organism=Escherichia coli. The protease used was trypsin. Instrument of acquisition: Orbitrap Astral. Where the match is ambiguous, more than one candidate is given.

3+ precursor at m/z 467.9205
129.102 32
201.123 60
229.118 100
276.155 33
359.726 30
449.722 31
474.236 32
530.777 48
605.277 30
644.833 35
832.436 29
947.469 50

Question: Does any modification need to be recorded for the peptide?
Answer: No, none.

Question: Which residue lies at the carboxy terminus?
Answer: Lysine, symbol K.

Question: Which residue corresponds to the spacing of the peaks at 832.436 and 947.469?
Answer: Gap of 115.033 observed, consistent with residue mass 115.027 for aspartate (D).

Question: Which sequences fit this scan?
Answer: IDLLDKVEAEEK
How sure: confident

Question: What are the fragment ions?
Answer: [(129.10, "y1-H2O"), (201.12, "a2"), (229.12, "b2"), (276.16, "y2"), (474.24, "y8²⁺"), (530.78, "y9²⁺"), (605.28, "y5"), (644.83, "y11²⁺"), (832.44, "y7"), (947.47, "y8")]

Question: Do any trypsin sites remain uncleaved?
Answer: 1: after K6.

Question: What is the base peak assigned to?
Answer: The signal at m/z 229.118 corresponds to b2, namely the first 2 residues (ID), charge 1+.

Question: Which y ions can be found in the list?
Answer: y2, y5, y7, y8, y9 and y11.

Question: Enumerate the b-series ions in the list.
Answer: b2.